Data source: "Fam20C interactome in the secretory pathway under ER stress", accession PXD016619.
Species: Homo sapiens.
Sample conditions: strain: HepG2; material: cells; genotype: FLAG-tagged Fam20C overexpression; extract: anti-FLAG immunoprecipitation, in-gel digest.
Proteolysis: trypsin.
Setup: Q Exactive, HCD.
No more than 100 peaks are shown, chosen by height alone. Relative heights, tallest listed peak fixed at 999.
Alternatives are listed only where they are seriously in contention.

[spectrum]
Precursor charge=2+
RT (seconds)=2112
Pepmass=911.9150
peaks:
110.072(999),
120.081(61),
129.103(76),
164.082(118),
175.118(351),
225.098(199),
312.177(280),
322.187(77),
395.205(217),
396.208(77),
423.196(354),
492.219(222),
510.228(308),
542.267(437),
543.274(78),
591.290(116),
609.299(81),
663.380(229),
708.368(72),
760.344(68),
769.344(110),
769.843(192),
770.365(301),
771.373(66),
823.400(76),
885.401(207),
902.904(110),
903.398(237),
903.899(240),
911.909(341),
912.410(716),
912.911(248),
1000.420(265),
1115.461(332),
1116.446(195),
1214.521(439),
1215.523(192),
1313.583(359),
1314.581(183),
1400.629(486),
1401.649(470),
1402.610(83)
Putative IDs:
* N[+0.9840]GLHSVVDDDLDTEHR, probable
Calculated monoisotopic mass: 1821.8129 Da
Protein's organism: Homo sapiens
Precursor neutral mass: 1821.815 Da
Labelled peaks:
110.072	immonium H
175.118	y(1)
225.098	internal HS
312.177	y(2)
395.205	a(4)
396.208	a(4) isotope
423.196	b(4)
492.219	b(5)-H2O
510.228	b(5)
542.267	y(4)
543.274	y(4) isotope
591.290	b(6)-H2O
609.299	b(6)
708.368	b(7)
760.344	y(13)-H2O²⁺
769.344	y(13)²⁺
769.843	y(13)²⁺ isotope
770.365	y(6)
771.373	y(6) isotope
823.400	b(8)
885.401	y(7)
902.904	parent-H2O²⁺
903.398	parent-NH3²⁺
903.899	parent-NH3²⁺ isotope
911.909	parent²⁺
912.410	parent²⁺ isotope
912.911	parent²⁺ 2nd isotope
1000.420	y(8)
1115.461	y(9)
1214.521	y(10)
1215.523	y(10) isotope
1313.583	y(11)
1314.581	y(11) isotope
1400.629	y(12)